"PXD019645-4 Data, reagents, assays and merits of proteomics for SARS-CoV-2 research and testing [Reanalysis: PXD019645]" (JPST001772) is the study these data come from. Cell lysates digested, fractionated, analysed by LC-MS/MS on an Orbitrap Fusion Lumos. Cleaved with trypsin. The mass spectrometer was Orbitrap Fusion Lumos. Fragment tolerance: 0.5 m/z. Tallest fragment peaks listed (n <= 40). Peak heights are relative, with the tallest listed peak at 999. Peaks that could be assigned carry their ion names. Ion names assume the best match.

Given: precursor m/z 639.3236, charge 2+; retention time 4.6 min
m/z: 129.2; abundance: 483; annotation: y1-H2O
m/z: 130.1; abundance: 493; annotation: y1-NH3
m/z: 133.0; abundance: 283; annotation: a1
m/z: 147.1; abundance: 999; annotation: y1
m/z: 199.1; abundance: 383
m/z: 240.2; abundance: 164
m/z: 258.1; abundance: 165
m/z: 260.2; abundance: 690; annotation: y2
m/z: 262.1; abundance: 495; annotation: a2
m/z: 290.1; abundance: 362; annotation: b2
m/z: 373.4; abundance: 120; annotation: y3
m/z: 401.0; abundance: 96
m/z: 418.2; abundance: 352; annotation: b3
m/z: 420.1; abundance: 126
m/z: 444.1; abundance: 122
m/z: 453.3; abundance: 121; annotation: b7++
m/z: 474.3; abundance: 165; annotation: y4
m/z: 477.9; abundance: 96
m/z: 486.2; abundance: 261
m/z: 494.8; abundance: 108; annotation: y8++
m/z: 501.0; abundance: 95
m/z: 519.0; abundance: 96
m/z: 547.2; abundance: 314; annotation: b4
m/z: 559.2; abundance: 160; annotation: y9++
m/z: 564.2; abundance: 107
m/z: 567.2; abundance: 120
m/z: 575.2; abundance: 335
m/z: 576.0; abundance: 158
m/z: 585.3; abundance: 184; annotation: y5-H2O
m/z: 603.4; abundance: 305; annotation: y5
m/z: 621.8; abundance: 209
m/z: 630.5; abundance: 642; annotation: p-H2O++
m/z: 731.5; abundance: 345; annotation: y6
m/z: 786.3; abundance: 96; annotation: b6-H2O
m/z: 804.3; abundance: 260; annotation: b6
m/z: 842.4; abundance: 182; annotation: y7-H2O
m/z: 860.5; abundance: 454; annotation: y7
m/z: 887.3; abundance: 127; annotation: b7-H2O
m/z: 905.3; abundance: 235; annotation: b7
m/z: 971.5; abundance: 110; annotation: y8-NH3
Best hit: C(cam)EQEKETLLK 0.99
Modifications: carbamidomethylation on C1; Chemical formula: C53H92N14O20S; Monoisotopic mass: 1276.6333 Da; Intensity explained: 76%; Observed mass: 1276.633 Da